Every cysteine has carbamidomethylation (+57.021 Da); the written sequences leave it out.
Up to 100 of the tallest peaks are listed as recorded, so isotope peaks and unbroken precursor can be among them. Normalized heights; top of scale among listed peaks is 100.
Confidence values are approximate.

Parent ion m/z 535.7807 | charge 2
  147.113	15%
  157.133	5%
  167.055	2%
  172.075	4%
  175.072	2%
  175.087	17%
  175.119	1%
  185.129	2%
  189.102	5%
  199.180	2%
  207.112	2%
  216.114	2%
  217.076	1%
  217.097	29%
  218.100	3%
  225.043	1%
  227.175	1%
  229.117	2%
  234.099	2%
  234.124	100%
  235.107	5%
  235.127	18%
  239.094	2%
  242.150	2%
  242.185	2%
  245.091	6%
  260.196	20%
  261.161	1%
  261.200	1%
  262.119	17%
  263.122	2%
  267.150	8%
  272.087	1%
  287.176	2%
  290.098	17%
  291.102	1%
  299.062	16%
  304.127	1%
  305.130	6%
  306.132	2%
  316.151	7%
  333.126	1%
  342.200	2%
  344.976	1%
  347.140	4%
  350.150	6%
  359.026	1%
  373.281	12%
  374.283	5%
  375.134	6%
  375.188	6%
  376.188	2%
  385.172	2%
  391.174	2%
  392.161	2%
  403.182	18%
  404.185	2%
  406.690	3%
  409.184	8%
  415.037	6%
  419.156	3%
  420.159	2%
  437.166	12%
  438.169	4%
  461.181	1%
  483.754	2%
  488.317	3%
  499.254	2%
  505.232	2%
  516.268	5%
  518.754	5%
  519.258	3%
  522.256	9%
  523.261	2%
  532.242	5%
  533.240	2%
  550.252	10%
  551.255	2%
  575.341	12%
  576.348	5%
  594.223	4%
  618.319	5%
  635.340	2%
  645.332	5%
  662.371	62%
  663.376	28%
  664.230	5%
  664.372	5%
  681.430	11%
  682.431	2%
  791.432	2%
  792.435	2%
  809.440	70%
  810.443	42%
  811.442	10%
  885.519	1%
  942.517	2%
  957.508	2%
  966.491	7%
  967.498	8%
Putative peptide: NFFSSDLLK
Estimated confidence: firm
Formula: C50H75N11O15; Precursor mass error: +2.3 ppm; Share of listed intensity explained: 70%; Bonds covered: 6 of 8; From protein: Uncharacterized protein (Bd2726, Q6MJP4); Residues: 429-437
Fragment matches: a2 234.12 | y7 809.44 | y6 662.37 | y7 isotope 810.44 | FS-H2O internal 217.10 | y6 isotope 663.38 | y2 260.20 | SSDL internal 403.18 | a2 isotope 235.13 | SSD internal 290.10 | b2 262.12 | y1 147.11 | y5 575.34 | FSSD internal 437.17 | y3 373.28 | y7 2nd isotope 811.44 | b3 409.18 | SDL internal 316.15 | b2-NH3 245.09 | y5 isotope 576.35 | y3 isotope 374.28 | FS internal 235.11 | FSSD internal isotope 438.17 | FS-H2O internal isotope 218.10 | y7-H2O 791.43 | LL-CO internal 199.18 | b3-H2O 391.17 | DLL internal 342.20 | DL internal 229.12 | b3-NH3 392.16 | y7-H2O isotope 792.44 | b2 isotope 263.12 | SSDL internal isotope 404.19 | SS internal 175.07 | y2-H2O 242.19 | FS-CO internal 207.11 | y2 isotope 261.20 | SSD internal isotope 291.10 | LL internal 227.18 | SSD-H2O internal 272.09

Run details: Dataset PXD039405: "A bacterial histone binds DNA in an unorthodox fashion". Recorded for this sample: organism: Bdellovibrio bacteriovorus; material: cells; extract: whole cell extract; method: Q Exactive, HCD, 120 min gradient. Protease used: trypsin. Peptide fragmentation: HCD.